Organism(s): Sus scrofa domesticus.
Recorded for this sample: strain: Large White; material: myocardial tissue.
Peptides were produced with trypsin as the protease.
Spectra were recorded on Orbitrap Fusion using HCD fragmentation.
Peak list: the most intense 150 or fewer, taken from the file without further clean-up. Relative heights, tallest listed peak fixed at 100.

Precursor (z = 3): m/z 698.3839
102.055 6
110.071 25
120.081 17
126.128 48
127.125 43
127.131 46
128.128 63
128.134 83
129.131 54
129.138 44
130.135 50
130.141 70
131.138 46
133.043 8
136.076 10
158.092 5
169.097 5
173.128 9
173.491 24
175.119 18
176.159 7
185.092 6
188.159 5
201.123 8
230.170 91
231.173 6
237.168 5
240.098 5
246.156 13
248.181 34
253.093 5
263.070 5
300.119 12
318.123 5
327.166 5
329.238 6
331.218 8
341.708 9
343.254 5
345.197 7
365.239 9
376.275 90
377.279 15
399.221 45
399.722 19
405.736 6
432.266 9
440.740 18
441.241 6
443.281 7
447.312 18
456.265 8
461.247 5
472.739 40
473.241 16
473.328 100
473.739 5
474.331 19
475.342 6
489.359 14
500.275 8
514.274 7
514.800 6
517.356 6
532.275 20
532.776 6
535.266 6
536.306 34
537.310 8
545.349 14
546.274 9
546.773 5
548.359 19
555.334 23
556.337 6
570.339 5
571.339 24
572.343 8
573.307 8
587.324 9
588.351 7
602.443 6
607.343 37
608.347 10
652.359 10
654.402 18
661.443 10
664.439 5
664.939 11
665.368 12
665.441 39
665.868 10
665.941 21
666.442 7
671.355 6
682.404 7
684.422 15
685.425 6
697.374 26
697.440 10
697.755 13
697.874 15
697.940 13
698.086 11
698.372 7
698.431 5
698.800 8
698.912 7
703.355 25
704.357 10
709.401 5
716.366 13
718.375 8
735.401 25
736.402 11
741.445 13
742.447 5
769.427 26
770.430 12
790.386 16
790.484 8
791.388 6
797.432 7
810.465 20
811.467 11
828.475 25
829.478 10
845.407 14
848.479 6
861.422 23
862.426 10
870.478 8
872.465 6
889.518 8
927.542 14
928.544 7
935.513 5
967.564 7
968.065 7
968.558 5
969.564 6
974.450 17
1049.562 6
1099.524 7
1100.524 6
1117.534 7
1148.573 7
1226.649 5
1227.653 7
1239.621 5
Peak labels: immonium H 110.07; immonium F 120.08; reporter ion 126.13; reporter ion 127.13; reporter ion 127.13; reporter ion 128.13; reporter ion 128.13; reporter ion 129.13; reporter ion 129.14; reporter ion 130.14; reporter ion 130.14; reporter ion 131.14; intact tag 230.17; intact tag iso1 231.17; y2++ 237.17; b1+ 331.22; b4++ 341.71; y1+ 376.28; y1+ iso1 377.28; b5++ 399.22; b5++ iso1 399.72; b2+ 432.27; b6++ 472.74; b6++ iso1 473.24; y2+ 473.33; b6++ iso2 473.74; y2+ iso1 474.33; a3+ 517.36; b3+ 545.35; b7++ 546.27; b7++ iso1 546.77; y3-H2O+ 570.34; y3+ 588.35; b4+ 682.40; b5+ 797.43; y6+ 889.52; b9-CH4SO+ 1227.65
Proposed peptides: {"(+229.16)-TTIHDM(+15.99)FLSTLDPK(+229.16)": 0.98}
Intensity explained: 47%; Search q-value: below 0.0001; Residues whose order the peaks leave open: S9-L11
Apparently also in the isolation window: (+229.16)-VNQIGSVTESIQAC(+57.02)K(+229.16)/3 at m/z 698.05, with b2+ 443.28; y2+ 536.31; b3+ 571.34; y3+ 607.34; b4+ 684.42; y4+ 735.40; b5+ 741.45; b6+ 828.48; y5+ 848.48; b7+ 927.54; y6+ 935.51